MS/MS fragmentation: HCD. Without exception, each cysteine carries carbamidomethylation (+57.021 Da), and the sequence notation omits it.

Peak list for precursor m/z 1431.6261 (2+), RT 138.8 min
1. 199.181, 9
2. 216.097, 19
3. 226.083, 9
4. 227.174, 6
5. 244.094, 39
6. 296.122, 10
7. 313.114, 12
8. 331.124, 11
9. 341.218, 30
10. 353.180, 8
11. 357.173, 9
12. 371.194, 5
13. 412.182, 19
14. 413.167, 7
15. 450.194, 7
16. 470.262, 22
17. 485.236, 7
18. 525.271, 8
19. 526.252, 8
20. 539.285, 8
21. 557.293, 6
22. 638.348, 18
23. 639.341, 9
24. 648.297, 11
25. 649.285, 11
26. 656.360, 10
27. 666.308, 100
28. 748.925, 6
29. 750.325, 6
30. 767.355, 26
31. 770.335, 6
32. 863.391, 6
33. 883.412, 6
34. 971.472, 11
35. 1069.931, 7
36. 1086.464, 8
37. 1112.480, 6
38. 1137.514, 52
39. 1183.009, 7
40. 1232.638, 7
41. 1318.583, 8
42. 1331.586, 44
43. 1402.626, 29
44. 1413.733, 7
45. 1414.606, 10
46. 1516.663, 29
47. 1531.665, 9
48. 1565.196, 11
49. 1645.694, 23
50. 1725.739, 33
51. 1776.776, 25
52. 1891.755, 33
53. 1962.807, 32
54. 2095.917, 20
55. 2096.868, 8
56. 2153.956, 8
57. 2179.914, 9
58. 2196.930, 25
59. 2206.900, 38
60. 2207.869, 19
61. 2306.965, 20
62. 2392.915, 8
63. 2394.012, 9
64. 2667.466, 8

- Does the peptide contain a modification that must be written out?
  No modifications to list.

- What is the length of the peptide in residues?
  A total of 27 residues.

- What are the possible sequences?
  LINESVDEADMENAGHPSADTPTATNY 99%

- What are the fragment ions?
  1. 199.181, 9 a2
2. 216.097, 19 internal-TN
3. 226.083, 9 internal-NE-H2O
4. 227.174, 6 b2
5. 244.094, 39 internal-NE
6. 296.122, 10 y2
7. 313.114, 12 internal-NES-H2O
8. 331.124, 11 internal-NES
9. 341.218, 30 b3
10. 353.180, 8 ?
11. 357.173, 9 ?
12. 371.194, 5 internal-TPTA
13. 412.182, 19 ?
14. 413.167, 7 ?
15. 450.194, 7 y4-H2O
16. 470.262, 22 b4
17. 485.236, 7 internal-PTATN
18. 525.271, 8 ?
19. 526.252, 8 ?
20. 539.285, 8 b5-H2O
21. 557.293, 6 b5
22. 638.348, 18 b6-H2O
23. 639.341, 9 b6-NH3
24. 648.297, 11 y6-H2O
25. 649.285, 11 y6-NH3
26. 656.360, 10 b6
27. 666.308, 100 y6
28. 748.925, 6 ?
29. 750.325, 6 y7-NH3
30. 767.355, 26 y7
31. 770.335, 6 ?
32. 863.391, 6 ?
33. 883.412, 6 b8-NH3
34. 971.472, 11 b9
35. 1069.931, 7 ?
36. 1086.464, 8 ?
37. 1112.480, 6 ?
38. 1137.514, 52 y11
39. 1183.009, 7 ?
40. 1232.638, 7 ?
41. 1318.583, 8 ?
42. 1331.586, 44 y13
43. 1402.626, 29 y14
44. 1413.733, 7 ?
45. 1414.606, 10 ?
46. 1516.663, 29 y15
47. 1531.665, 9 b14
48. 1565.196, 11 ?
49. 1645.694, 23 y16
50. 1725.739, 33 b16
51. 1776.776, 25 y17
52. 1891.755, 33 y18
53. 1962.807, 32 y19
54. 2095.917, 20 b20
55. 2096.868, 8 ?
56. 2153.956, 8 ?
57. 2179.914, 9 b21-NH3
58. 2196.930, 25 b21
59. 2206.900, 38 y21
60. 2207.869, 19 ?
61. 2306.965, 20 ?
62. 2392.915, 8 ?
63. 2394.012, 9 ?
64. 2667.466, 8 ?

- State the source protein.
  Ran-binding protein 3 (RANBP3, Q9H6Z4), residues 272 to 298.

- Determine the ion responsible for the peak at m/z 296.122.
  At m/z 296.122 the ion is y2, which denotes the last 2 residues (NY), charge 1+.